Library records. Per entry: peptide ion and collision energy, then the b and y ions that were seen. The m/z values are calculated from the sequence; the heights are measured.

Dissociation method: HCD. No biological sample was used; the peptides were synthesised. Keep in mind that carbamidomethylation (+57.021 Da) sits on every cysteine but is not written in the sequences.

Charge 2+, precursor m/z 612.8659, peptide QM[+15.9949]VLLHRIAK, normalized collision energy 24
147.113 ... 0.348 "y1"
218.150 ... 0.148 "y2"
276.101 ... 0.348 "b2"
331.234 ... 0.156 "y3"
375.170 ... 0.232 "b3"
447.753 ... 0.101 "b7^2"
487.335 ... 0.332 "y4"
488.254 ... 0.169 "b4"
504.295 ... 0.106 "b8^2"
539.813 ... 1.000 "b9^2"
601.338 ... 0.163 "b5"
624.394 ... 0.668 "y5"
737.478 ... 0.509 "y6"
850.562 ... 0.427 "y7"
949.631 ... 0.533 "y8"
1078.619 ... 0.134 "b9"

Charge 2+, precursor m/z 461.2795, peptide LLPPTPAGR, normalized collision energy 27
175.119 ... 0.002 "y1"
200.619 ... 0.003 "y4^2"
227.175 ... 0.029 "b2"
232.140 ... 0.001 "y2"
251.143 ... 0.007 "y5^2"
299.669 ... 0.057 "y6^2"
303.178 ... 0.001 "y3"
324.228 ... 0.002 "b3"
348.195 ... 1.000 "y7^2"
400.230 ... 0.026 "y4"
404.737 ... 0.006 "y8^2"
501.278 ... 0.014 "y5"
598.331 ... 0.078 "y6"
695.383 ... 0.106 "y7"
808.468 ... 0.003 "y8"

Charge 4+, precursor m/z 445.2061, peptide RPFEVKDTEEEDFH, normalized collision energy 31
156.077 ... 1.000 "y1"
254.161 ... 0.536 "b2"
265.640 ... 0.021 "b4^2"
303.145 ... 0.451 "y2"
379.221 ... 0.009 "b6^2"
401.230 ... 0.317 "b3"
418.172 ... 0.318 "y3"
436.735 ... 0.117 "b7^2"
487.259 ... 0.226 "b8^2"
511.191 ... 0.017 "y8^2"
530.272 ... 0.314 "b4"
547.215 ... 0.219 "y4"
551.780 ... 0.118 "b9^2"
616.301 ... 0.036 "b10^2"
624.773 ... 0.013 "y10^2"
629.341 ... 0.274 "b5"
676.257 ... 0.108 "y5"
757.436 ... 0.077 "b6"
872.462 ... 0.059 "b7"
1021.375 ... 0.009 "y8"

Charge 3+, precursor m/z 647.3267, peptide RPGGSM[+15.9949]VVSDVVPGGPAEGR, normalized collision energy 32
175.119 ... 0.053 "y1"
181.095 ... 0.009 "y3^2"
232.140 ... 0.060 "y2"
254.161 ... 0.015 "b2"
265.140 ... 0.016 "y5^2"
301.639 ... 0.011 "b6^2"
351.174 ... 0.096 "b7^2"
370.688 ... 0.493 "y8^2"
400.708 ... 0.178 "b8^2"
420.222 ... 0.024 "y9^2"
444.224 ... 0.040 "b9^2"
501.737 ... 0.197 "b10^2"
529.273 ... 0.044 "y5"
551.271 ... 0.084 "b11^2"
586.294 ... 0.073 "y6"
600.806 ... 0.034 "b12^2"
602.271 ... 0.051 "b6"
643.316 ... 0.174 "y7"
701.340 ... 0.145 "b7"
740.369 ... 1.000 "y8"
800.408 ... 0.065 "b8"
839.437 ... 0.079 "y9"
887.440 ... 0.019 "b9"
1002.467 ... 0.289 "b10"
1101.536 ... 0.167 "b11"
1140.564 ... 0.024 "y12"
1200.604 ... 0.105 "b12"

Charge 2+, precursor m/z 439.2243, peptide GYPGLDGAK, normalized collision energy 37
147.113 ... 0.730 "y1"
218.150 ... 0.143 "y2"
221.092 ... 0.065 "b2"
252.145 ... 0.014 "y5^2"
275.171 ... 0.687 "y3"
329.182 ... 0.466 "y7^2"
390.198 ... 0.863 "y4"
503.282 ... 0.252 "y5"
560.304 ... 1.000 "y6"
657.357 ... 0.448 "y7"

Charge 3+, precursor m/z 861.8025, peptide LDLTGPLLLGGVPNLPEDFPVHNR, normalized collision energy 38
175.119 ... 0.063 "y1"
229.118 ... 0.285 "b2"
289.162 ... 0.109 "y2"
311.675 ... 0.047 "y5^2"
342.202 ... 0.082 "b3"
385.209 ... 0.033 "y6^2"
426.221 ... 0.175 "y3"
443.250 ... 0.049 "b4"
500.271 ... 0.034 "b5"
525.289 ... 0.056 "y4"
555.770 ... 0.182 "y9^2"
597.324 ... 0.049 "b6"
612.312 ... 0.057 "y10^2"
622.342 ... 0.476 "y5"
710.408 ... 0.079 "b7"
717.860 ... 0.123 "y12^2"
767.394 ... 0.012 "y13^2"
769.410 ... 0.790 "y6"
823.492 ... 0.059 "b8"
884.437 ... 0.192 "y7"
1013.480 ... 0.105 "y8"
1050.619 ... 0.011 "b11"
1110.533 ... 1.000 "y9"
1223.617 ... 0.075 "y10"
1337.660 ... 0.058 "y11"
1434.712 ... 0.470 "y12"
1533.781 ... 0.015 "y13"
1590.802 ... 0.024 "y14"
1647.824 ... 0.065 "y15"
1760.908 ... 0.020 "y16"

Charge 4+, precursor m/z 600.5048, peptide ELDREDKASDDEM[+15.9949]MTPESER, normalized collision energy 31
175.119 ... 0.051 "y1"
243.134 ... 0.013 "b2"
304.162 ... 0.009 "y2"
309.148 ... 0.183 "y5^2"
359.672 ... 0.022 "y6^2"
391.194 ... 0.087 "y3"
479.235 ... 0.030 "b8^2"
520.236 ... 0.088 "y4"
522.751 ... 0.017 "b9^2"
580.265 ... 0.088 "b10^2"
594.910 ... 0.099 "b15^3"
617.289 ... 1.000 "y5"
637.778 ... 0.086 "b11^2"
643.305 ... 0.025 "b5"
681.286 ... 0.010 "y17^3"
702.300 ... 0.125 "b12^2"
718.337 ... 0.072 "y6"
758.332 ... 0.072 "b6"
775.817 ... 0.163 "b13^2"
841.338 ... 0.042 "b14^2"
849.377 ... 0.048 "y7"
886.427 ... 0.026 "b7"
957.464 ... 0.013 "b8"
1274.550 ... 0.011 "b11"

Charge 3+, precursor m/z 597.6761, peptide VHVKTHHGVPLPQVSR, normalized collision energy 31
175.119 ... 0.039 "y1"
237.135 ... 0.465 "b2"
293.669 ... 0.060 "y5^2"
336.203 ... 0.116 "b3"
398.737 ... 0.030 "y7^2"
420.235 ... 0.061 "b7^2"
448.272 ... 0.013 "y8^2"
448.746 ... 0.253 "b8^2"
489.278 ... 0.057 "y4"
498.280 ... 0.262 "b9^2"
545.312 ... 0.088 "y10^2"
546.807 ... 0.031 "b10^2"
586.331 ... 0.300 "y5"
603.349 ... 0.114 "b11^2"
664.365 ... 0.016 "y12^2"
699.415 ... 0.038 "y6"
702.405 ... 0.034 "b6"
728.413 ... 0.115 "y13^2"
777.947 ... 0.338 "y14^2"
796.468 ... 1.000 "y7"
846.476 ... 0.016 "y15^2"
895.536 ... 0.051 "y8"
952.557 ... 0.199 "y9"
995.553 ... 0.075 "b9"
1089.616 ... 0.050 "y10"

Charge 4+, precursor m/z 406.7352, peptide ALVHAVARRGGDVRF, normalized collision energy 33
166.086 ... 0.072 "y1"
185.128 ... 0.132 "b2"
322.187 ... 0.012 "y2"
378.216 ... 0.014 "y10^3"
401.895 ... 0.114 "y11^3"
403.717 ... 0.016 "y7^2"
421.256 ... 0.403 "y3"
447.581 ... 0.950 "y12^3"
480.604 ... 1.000 "y13^3"
517.286 ... 0.014 "y9^2"
518.299 ... 0.274 "y14^3"
566.820 ... 0.131 "y10^2"
602.339 ... 0.146 "y11^2"
650.326 ... 0.018 "y6"
670.868 ... 0.029 "y12^2"

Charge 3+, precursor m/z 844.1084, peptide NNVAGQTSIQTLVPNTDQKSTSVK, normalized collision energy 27
147.113 ... 0.026 "y1"
229.093 ... 0.680 "b2"
328.162 ... 0.539 "b3"
333.213 ... 0.035 "y3"
399.199 ... 0.120 "b4"
434.261 ... 0.025 "y4"
456.220 ... 0.023 "b5"
497.264 ... 0.017 "y9^2"
521.293 ... 0.023 "y5"
584.279 ... 0.033 "b6"
602.812 ... 0.311 "y11^2"
649.388 ... 0.028 "y6"
652.346 ... 0.059 "y12^2"
685.326 ... 0.049 "b7"
777.446 ... 0.061 "y7"
823.441 ... 0.059 "y15^2"
879.983 ... 0.037 "y16^2"
923.499 ... 0.074 "y17^2"
974.023 ... 0.140 "y18^2"
993.521 ... 0.028 "y9"
1013.501 ... 0.020 "b10"
1038.053 ... 0.056 "y19^2"
1066.563 ... 0.368 "y20^2"
1102.082 ... 0.528 "y21^2"
1107.564 ... 0.030 "y10"
1114.549 ... 0.020 "b11"
1151.616 ... 0.102 "y22^2"
1204.617 ... 1.000 "y11"
1303.685 ... 0.180 "y12"
1416.769 ... 0.088 "y13"
1517.817 ... 0.059 "y14"
1645.875 ... 0.037 "y15"